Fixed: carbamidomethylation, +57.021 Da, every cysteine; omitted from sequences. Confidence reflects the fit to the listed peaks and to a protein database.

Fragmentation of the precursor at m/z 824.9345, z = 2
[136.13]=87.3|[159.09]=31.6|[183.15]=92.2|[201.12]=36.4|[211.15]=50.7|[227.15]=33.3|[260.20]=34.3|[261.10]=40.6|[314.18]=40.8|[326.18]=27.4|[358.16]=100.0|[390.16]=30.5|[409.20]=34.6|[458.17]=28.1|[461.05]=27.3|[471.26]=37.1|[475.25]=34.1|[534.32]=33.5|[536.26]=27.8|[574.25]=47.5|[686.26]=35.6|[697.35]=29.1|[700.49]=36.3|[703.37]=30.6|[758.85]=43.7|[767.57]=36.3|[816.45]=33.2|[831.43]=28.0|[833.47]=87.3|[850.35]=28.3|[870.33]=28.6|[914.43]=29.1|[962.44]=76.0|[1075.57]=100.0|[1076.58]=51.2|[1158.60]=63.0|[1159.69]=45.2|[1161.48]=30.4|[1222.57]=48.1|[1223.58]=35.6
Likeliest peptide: TDPIM[Oxidation]IEAQNFIIK (confidence 90%)
Mods: oxidation on M5
Intensity explained: 33%
Source protein: Squalene-hopene cyclase (Tery_0727, Q118B5)
Position in protein: 102-115
Measured neutral mass: 1647.854 Da
Order taken from the database: T1-P3, A8-I12, I13-K14
Peak identities:
  260.20 y2
  833.47 y7
  962.44 y8
  1075.57 y9
  1222.57 y10
  314.18 b3
  574.25 b5
  409.20 b4-H2O
  870.33 b8-NH3
  1076.58 y9 isotope
  1223.58 y10 isotope

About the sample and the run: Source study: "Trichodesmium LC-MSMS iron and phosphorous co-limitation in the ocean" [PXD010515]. The sample was prepared from Trichodesmium erythraeum IMS101. The sample: strain: IMS101. The proteins had been digested by trypsin. MS used: Orbitrap Fusion. The fragment scans are low resolution (about ±0.5 m/z).